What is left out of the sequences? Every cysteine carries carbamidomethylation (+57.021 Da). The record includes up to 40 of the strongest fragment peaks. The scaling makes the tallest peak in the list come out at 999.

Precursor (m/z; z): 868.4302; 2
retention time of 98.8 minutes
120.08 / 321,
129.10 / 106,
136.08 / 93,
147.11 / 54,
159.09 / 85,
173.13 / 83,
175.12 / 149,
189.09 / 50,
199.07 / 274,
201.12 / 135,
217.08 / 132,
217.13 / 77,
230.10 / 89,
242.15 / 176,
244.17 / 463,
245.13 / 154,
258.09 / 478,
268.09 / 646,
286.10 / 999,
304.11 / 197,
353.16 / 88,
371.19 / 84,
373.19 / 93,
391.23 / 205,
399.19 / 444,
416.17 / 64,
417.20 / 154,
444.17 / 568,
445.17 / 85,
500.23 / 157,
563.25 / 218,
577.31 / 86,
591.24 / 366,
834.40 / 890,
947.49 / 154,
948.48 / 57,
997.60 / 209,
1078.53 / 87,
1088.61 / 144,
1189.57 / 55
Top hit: DTSLLQMLPCWFPK
Confidence in the match: near certain
Modifications: only the fixed ones
Formula: C80H122N18O21S2
Calculated monoisotopic mass: 1734.8473 Da
Cleavages seen: 10 of 13
Residues the ladder does not order: D1-T2, L5-Q6, P9-C10
Peak annotations: 147.11 -> y1, 244.17 -> y2, 391.23 -> y3, 577.31 -> y4, 834.40 -> y6, 947.49 -> y7, 1078.53 -> y8, 217.08 -> b2, 304.11 -> b3, 417.20 -> b4, 129.10 -> y1-H2O, 1189.57 -> y9-NH3, 199.07 -> b2-H2O, 286.10 -> b3-H2O, 399.19 -> b4-H2O, 189.09 -> a2, 173.13 -> int SL-CO, 201.12 -> int SL, 217.13 -> int FP-CO, 230.10 -> int PC-CO, 242.15 -> int LQ, 245.13 -> int FP, 258.09 -> int PC, 373.19 -> int LQM, 444.17 -> int PCW, 591.24 -> int PCWF, 120.08 -> immonium F, 159.09 -> immonium W

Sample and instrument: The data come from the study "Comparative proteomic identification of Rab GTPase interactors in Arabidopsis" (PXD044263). The analysed material came from Arabidopsis thaliana. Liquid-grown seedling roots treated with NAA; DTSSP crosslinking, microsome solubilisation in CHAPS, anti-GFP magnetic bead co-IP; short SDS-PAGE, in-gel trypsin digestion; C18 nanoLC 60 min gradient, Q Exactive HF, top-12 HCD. Conditions of this sample: strain: Col-0; material: roots; treatment: naphthyl acetic acid; dose: 5 µM; time: 3 days after treatment (17 days growth); medium: 0.3x Murashige and Skoog, 1% sucrose, liquid; extract: anti-GFP co-immunoprecipitation of crosslinked microsomes. Cleavage enzyme: trypsin.